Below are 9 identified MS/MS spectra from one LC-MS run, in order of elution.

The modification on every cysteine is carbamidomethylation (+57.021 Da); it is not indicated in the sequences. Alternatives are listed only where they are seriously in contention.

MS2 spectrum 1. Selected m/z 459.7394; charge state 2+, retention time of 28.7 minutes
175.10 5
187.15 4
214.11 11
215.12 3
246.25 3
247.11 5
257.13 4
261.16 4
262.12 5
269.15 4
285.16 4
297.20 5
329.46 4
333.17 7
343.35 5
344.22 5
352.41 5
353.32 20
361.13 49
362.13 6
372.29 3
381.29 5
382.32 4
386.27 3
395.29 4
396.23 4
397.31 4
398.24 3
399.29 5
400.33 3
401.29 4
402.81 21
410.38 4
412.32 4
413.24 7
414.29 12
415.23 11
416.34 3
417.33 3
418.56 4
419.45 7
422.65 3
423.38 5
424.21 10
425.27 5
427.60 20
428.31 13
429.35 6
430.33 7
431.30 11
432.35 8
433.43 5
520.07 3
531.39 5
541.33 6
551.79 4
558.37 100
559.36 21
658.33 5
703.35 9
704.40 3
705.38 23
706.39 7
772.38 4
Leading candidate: GGVM[Oxidation]PSLNK (99%)
Bond coverage: 6 of 8
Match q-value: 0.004
Order not fixed by the main ion series: P5-L7
Identified fragments: 261.16 is y(2)+; 558.37 is y(5)+; 705.38 is y(6)+; 353.32 is y(6)++; 402.81 is y(7)++; 431.30 is y(8)++; 214.11 is b(3)+; 361.13 is b(4)+; 658.33 is b(7)+; 772.38 is b(8)+; 541.33 is y(5)-NH3+; 362.13 is b(4)+ iso1; 559.36 is y(5)+ iso1; 706.39 is y(6)+ iso1

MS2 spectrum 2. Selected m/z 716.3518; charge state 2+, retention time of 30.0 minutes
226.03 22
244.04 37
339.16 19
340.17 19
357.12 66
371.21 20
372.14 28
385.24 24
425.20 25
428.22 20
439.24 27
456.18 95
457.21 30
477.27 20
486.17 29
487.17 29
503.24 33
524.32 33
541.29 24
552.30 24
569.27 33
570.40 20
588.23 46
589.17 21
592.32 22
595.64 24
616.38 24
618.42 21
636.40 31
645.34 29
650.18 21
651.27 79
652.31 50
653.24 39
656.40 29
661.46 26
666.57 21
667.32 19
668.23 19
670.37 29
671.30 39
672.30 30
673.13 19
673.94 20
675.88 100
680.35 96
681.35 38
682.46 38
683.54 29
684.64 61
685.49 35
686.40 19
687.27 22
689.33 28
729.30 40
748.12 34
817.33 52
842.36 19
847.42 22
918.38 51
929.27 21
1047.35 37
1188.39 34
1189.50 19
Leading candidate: AALEETTQTDQPK (98%)
Bond coverage: 8 of 12
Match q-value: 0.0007
Protein match: RRM domain-containing protein (TCDM_14000, V5BV73)
Residues: 152-164
Order not fixed by the main ion series: L3-E4, T7-Q8, P12-K13
Identified fragments: 244.04 is y(2)+; 372.14 is y(3)+; 487.17 is y(4)+; 588.23 is y(5)+; 817.33 is y(7)+; 918.38 is y(8)+; 1047.35 is y(9)+; 524.32 is y(9)++; 645.34 is y(11)++; 385.24 is b(4)+; 1188.39 is b(11)+; 226.03 is y(2)-H2O+; 357.12 is a(4)+; 486.17 is a(5)+; 589.17 is y(5)+ iso1; 1189.50 is b(11)+ iso1

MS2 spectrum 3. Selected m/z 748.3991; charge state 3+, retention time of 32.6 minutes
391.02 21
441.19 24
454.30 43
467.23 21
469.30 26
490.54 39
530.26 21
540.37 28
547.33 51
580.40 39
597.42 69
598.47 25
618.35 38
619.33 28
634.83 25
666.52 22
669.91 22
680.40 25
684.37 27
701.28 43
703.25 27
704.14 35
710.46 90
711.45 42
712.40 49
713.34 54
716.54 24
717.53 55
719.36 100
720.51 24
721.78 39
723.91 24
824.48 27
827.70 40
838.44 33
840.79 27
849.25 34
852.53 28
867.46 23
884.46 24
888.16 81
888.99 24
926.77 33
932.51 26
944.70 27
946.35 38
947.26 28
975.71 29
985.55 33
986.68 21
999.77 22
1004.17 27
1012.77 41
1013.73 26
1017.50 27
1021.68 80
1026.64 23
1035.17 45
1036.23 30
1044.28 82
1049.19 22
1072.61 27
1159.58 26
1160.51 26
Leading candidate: RAQIAGLQSAASSTRPTPSSTR (90%)
Bond coverage: 9 of 21
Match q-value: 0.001
Order not fixed by the main ion series: A2-Q3, S9-T17, P18-T21
Identified fragments: 547.33 is y(5)+; 703.25 is y(14)++; 852.53 is y(17)++; 888.16 is y(18)++; 944.70 is y(19)++; 1044.28 is y(21)++; 469.30 is b(4)+; 540.37 is b(5)+; 597.42 is b(6)+; 710.46 is b(7)+; 838.44 is b(8)+; 849.25 is b(17)++; 1035.17 is b(21)++; 530.26 is y(5)-NH3+; 884.46 is y(8)-NH3+; 1072.61 is y(10)-NH3+; 975.71 is b(20)-H2O++; 598.47 is b(6)+ iso1; 711.45 is b(7)+ iso1

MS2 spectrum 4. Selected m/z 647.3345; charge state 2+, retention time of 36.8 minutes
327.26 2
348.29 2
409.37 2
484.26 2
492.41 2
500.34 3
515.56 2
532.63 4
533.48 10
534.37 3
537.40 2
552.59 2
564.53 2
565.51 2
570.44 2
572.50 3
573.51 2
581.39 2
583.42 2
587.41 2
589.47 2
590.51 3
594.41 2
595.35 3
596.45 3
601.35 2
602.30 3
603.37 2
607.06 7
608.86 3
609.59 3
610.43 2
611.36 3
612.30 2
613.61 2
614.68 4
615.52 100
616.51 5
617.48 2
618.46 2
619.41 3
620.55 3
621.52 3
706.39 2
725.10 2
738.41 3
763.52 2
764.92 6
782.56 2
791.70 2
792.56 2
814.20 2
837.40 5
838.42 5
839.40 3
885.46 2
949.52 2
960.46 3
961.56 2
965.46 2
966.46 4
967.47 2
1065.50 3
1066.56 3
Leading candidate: RIPLEEM[Oxidation]YAR (90%)
Bond coverage: 2 of 9
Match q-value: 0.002
Protein match: Mitochondrial processing peptidase (TCDM_08441, V5BGV2)
Residues: 313-322
Order not fixed by the main ion series: R1-L4, M7-R10
Identified fragments: 814.20 is y(6)+; 738.41 is b(6)+

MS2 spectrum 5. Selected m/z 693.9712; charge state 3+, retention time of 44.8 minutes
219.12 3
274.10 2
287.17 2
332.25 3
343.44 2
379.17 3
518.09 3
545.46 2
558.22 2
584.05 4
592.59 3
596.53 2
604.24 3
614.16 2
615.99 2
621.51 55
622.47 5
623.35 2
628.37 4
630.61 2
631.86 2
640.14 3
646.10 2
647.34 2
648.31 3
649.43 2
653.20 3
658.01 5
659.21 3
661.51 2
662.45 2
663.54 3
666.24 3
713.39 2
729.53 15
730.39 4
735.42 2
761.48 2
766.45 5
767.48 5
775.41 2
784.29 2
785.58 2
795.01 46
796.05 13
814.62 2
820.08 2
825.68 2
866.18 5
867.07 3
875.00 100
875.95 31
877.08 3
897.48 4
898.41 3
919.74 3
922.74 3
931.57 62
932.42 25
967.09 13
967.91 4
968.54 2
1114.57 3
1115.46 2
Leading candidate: FAICMDSAASETYDENKK (99%)
Bond coverage: 7 of 17
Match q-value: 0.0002
Protein match: phosphopyruvate hydratase (TCDM_04067, V5BRU1)
Residues: 238-255
Order not fixed by the main ion series: F1-A2, D6-S7, A8-E11, T12-D14, E15-K18
Identified fragments: 518.09 is y(4)+; 897.48 is y(7)+; 628.37 is y(11)++; 729.53 is y(13)++; 795.01 is y(14)++; 875.00 is y(15)++; 931.57 is y(16)++; 621.51 is y(16)+++; 219.12 is b(2)+; 332.25 is b(3)+

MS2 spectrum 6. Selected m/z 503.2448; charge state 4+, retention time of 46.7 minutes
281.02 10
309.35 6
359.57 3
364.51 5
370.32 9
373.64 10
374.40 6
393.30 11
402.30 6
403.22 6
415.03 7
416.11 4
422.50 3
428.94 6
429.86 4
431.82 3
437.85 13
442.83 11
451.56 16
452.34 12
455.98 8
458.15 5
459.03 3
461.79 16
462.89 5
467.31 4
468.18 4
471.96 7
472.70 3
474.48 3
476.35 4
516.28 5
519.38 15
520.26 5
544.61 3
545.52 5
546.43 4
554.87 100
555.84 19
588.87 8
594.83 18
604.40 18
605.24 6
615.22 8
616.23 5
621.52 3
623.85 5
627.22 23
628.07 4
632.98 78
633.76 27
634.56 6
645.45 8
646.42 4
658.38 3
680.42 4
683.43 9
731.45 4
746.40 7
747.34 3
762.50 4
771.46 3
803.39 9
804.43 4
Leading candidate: LDRPYTGVADCFVHTMK (99%)
Bond coverage: 9 of 16
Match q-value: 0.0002
Protein match: ADP/ATP translocase (TCDM_00508, V5BWX9)
Residues: 53-69
Order not fixed by the main ion series: L1-D2, R3-Y5, F12-V13, H14-K17
Identified fragments: 516.28 is y(4)+; 762.50 is y(6)+; 461.79 is y(7)++; 519.38 is y(8)++; 554.87 is y(9)++; 370.32 is y(9)+++; 604.40 is y(10)++; 632.98 is y(11)++; 683.43 is y(12)++; 594.83 is y(15)+++; 645.45 is b(5)+; 746.40 is b(6)+; 373.64 is b(6)++; 803.39 is b(7)+; 451.56 is b(8)++; 442.83 is b(8)-H2O++; 627.22 is b(5)-H2O+ or y(16)-H2O+++; 646.42 is b(5)+ iso1; 747.34 is b(6)+ iso1; 804.43 is b(7)+ iso1

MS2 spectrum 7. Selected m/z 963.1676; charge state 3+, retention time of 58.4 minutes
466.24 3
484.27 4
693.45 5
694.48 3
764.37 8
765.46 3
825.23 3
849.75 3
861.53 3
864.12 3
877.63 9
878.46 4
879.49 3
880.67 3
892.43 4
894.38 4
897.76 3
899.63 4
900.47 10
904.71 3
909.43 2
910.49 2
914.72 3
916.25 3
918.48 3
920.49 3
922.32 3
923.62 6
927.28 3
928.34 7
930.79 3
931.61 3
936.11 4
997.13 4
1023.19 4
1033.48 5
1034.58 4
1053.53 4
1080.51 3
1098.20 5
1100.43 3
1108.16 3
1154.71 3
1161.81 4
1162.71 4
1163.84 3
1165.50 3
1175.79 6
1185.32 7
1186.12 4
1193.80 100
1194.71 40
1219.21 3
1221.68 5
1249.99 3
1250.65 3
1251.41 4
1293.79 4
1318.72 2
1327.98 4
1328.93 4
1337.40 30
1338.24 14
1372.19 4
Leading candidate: TISSLPENTHPM[Oxidation]TQLSTGVLALQAFSK (99%)
Bond coverage: 9 of 26
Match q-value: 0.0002
Protein match: Citrate synthase (TCDM_02367, V5BWC7)
Residues: 152-178
Order not fixed by the main ion series: T1-I2, S4-L5, P6-H10, P11-L15, S16-T17, G18-L20, Q23-K27
Identified fragments: 693.45 is y(6)+; 764.37 is y(7)+; 1033.48 is y(10)+; 1221.68 is y(12)+; 904.71 is y(17)++; 1193.80 is y(22)++; 1293.79 is y(24)++; 1337.40 is y(25)++; 1098.20 is b(21)++; 1154.71 is b(22)++; 484.27 is b(5)-H2O+; 877.63 is y(8)+ or b(16)++; 694.48 is y(6)+ iso1; 765.46 is y(7)+ iso1; 1034.58 is y(10)+ iso1

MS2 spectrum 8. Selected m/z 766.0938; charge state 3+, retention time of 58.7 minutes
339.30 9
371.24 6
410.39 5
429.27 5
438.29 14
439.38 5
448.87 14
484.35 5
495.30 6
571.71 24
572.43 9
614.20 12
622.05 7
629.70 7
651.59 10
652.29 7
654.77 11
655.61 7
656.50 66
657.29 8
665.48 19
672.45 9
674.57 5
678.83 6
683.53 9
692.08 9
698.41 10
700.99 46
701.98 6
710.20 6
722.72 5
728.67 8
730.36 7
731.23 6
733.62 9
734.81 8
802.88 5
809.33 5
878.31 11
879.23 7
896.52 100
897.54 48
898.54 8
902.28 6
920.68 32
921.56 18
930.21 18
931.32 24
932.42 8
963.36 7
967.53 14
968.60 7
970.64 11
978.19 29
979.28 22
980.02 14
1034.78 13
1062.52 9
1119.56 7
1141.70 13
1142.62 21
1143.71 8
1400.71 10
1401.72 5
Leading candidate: GPAIVGPNPQPETAAPTPLTVLR (90%)
Bond coverage: 8 of 22
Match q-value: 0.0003
Protein match: Dipeptidyl-peptidase (TCDM_06384, V5BL63)
Residues: 534-556
Order not fixed by the main ion series: G1-I4, P7-Q10, P11-T13, P16-T17, P18-R23
Identified fragments: 698.41 is y(6)+; 896.52 is y(8)+; 448.87 is y(8)++; 967.53 is y(9)+; 484.35 is y(9)++; 683.53 is y(13)++; 930.21 is y(18)++; 980.02 is y(19)++; 339.30 is b(4)+; 438.29 is b(5)+; 495.30 is b(6)+; 931.32 is b(10)+; 629.70 is b(13)++; 665.48 is b(14)++; 1400.71 is b(15)+; 700.99 is b(15)++; 970.64 is y(19)-H2O++; 1062.52 is y(21)-H2O++; 656.50 is b(14)-H2O++; 692.08 is b(15)-H2O++; 439.38 is b(5)+ iso1; 897.54 is y(8)+ iso1; 932.42 is b(10)+ iso1; 968.60 is y(9)+ iso1; 1401.72 is b(15)+ iso1

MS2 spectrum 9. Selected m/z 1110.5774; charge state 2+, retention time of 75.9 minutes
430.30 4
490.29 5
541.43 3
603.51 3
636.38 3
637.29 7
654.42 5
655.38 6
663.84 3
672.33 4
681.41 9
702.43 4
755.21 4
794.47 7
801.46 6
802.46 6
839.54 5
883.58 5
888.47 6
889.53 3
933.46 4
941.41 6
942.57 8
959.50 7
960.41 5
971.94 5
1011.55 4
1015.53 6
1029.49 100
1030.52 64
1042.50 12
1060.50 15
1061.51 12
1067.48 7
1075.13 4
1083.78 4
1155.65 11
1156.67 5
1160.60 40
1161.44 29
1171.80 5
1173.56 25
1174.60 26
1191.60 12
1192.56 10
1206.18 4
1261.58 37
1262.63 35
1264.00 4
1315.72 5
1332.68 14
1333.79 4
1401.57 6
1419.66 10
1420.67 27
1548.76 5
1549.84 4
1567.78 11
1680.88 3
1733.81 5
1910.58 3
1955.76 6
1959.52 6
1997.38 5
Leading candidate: EIQVALFSATMPDDVLELTK (99%)
Bond coverage: 9 of 19
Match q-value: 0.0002
Order not fixed by the main ion series: E1-L6, P12-D14, E17-K20
Identified fragments: 490.29 is y(4)+; 603.51 is y(5)+; 702.43 is y(6)+; 1029.49 is y(9)+; 1160.60 is y(10)+; 1261.58 is y(11)+; 1332.68 is y(12)+; 1419.66 is y(13)+; 654.42 is b(6)+; 801.46 is b(7)+; 888.47 is b(8)+; 959.50 is b(9)+; 1060.50 is b(10)+; 1191.60 is b(11)+; 1011.55 is y(9)-H2O+; 1315.72 is y(12)-NH3+; 1401.57 is y(13)-H2O+; 1548.76 is y(14)-H2O+; 1733.81 is y(16)-NH3+; 636.38 is b(6)-H2O+; 637.29 is b(6)-NH3+; 941.41 is b(9)-H2O+; 942.57 is b(9)-NH3+; 1042.50 is b(10)-H2O+; 1173.56 is b(11)-H2O+; 1174.60 is b(11)-NH3+; 889.53 is b(8)+ iso1; 960.41 is b(9)+ iso1; 1030.52 is y(9)+ iso1; 1061.51 is b(10)+ iso1; 1161.44 is y(10)+ iso1; 1192.56 is b(11)+ iso1; 1262.63 is y(11)+ iso1; 1333.79 is y(12)+ iso1; 1549.84 is y(14)-H2O+ iso1

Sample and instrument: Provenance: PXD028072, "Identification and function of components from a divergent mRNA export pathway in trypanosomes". Biological source: Trypanosoma cruzi Dm28c. Affinity-purified proteins were run into 4–12% NuPAGE gel, silver-stained, excised and digested in-gel with trypsin; peptides were analysed by nano LC-MS/MS on C18 with an Orbitrap (data-dependent CID). The sample: strain: Dm28c; genotype: wild type. Proteins were digested with trypsin. Instrument used: LTQ Orbitrap XL ETD. Expect fragment mass errors of up to 0.5 m/z.